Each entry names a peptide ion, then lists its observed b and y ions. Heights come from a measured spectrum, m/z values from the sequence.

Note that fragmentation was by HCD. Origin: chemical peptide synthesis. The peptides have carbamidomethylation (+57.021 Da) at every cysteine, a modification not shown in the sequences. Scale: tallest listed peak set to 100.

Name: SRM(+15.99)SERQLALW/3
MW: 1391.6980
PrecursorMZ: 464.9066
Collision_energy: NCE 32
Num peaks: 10
205.097 53 y1
244.140 2 b2
318.181 9 y2
382.179 9 b6 2+
446.209 18 b7 2+
502.751 29 b8 2+
538.269 100 b9 2+
594.811 46 b10 2+
607.250 2 b5
1075.531 1 b9

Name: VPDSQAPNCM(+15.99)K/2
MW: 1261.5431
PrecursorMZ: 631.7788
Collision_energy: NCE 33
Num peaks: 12
147.113 19 y1
197.128 10 b2
294.148 6 y2
312.155 8 b3
454.179 5 y3
527.246 11 b5
582.245 100 y10 2+
598.283 16 b6
665.275 75 y5
736.312 36 y6
951.402 22 y8
1066.429 25 y9

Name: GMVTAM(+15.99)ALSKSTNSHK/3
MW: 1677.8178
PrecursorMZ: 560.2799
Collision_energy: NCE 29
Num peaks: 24
147.113 16 y1
189.069 25 b2
284.172 3 y2
288.138 6 b3
389.185 2 b4
444.730 5 y8 2+
460.222 5 b5
485.247 2 y4
501.272 6 y9 2+
536.791 7 y10 2+
586.294 3 y5
610.309 10 y11 2+
645.827 31 y12 2+
673.326 13 y6
696.351 100 y13 2+
698.334 3 b14 2+
745.885 73 y14 2+
766.863 4 b15 2+
791.379 2 b8
801.421 6 y7
811.405 3 y15 2+
888.453 13 y8
1001.537 7 y9
1072.575 5 y10

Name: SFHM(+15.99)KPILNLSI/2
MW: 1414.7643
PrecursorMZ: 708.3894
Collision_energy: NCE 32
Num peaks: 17
110.071 89 immonium H
132.102 28 y1
219.134 93 y2
332.218 15 y3
372.167 100 b3
429.221 31 b7 2+
485.763 95 b8 2+
519.202 45 b4
542.784 37 b9 2+
591.339 35 y10 2+
599.326 42 b10 2+
642.842 24 b11 2+
647.297 60 b5
857.434 53 b7
897.577 16 y8
970.518 56 b8
1084.561 41 b9

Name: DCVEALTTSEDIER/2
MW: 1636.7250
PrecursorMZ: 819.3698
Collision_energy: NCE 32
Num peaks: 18
175.119 16 y1
276.065 74 b2
304.162 5 y2
375.133 24 b3
417.246 24 y3
504.176 16 b4
532.267 12 y9 2+
532.273 12 y4
575.213 14 b5
661.315 8 y5
688.297 4 b6
748.347 27 y6
849.395 42 y7
950.443 100 y8
1063.527 58 y9
1134.564 54 y10
1263.606 53 y11
1362.675 15 y12

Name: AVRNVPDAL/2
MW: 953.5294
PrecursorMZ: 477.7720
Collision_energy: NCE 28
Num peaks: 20
132.102 34 y1
171.113 2 b2
203.139 21 y2
270.666 2 b5 2+
318.166 1 y3
319.193 6 b6 2+
327.214 3 b3
376.706 13 b7 2+
412.225 16 b8 2+
415.219 30 y4
441.257 10 b4
442.253 1 y8 2+
514.287 1 y5
540.325 93 b5
628.330 1 y6
637.378 1 b6
752.405 100 b7
784.431 7 y7
823.442 65 b8
883.500 1 y8

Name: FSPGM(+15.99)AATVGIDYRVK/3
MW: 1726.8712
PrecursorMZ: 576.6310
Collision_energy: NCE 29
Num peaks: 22
147.113 7 y1
235.108 30 b2
283.176 6 y4 2+
340.690 3 y5 2+
397.232 9 y6 2+
402.282 2 y3
425.743 18 y7 2+
475.277 7 y8 2+
561.319 5 y10 2+
565.346 27 y4
596.838 8 y11 2+
670.356 14 y12 2+
680.373 44 y5
698.866 28 y13 2+
747.393 100 y14 2+
790.909 12 y15 2+
793.457 9 y6
850.478 52 y7
949.547 12 y8
1050.594 15 y9
1121.631 6 y10
1192.668 2 y11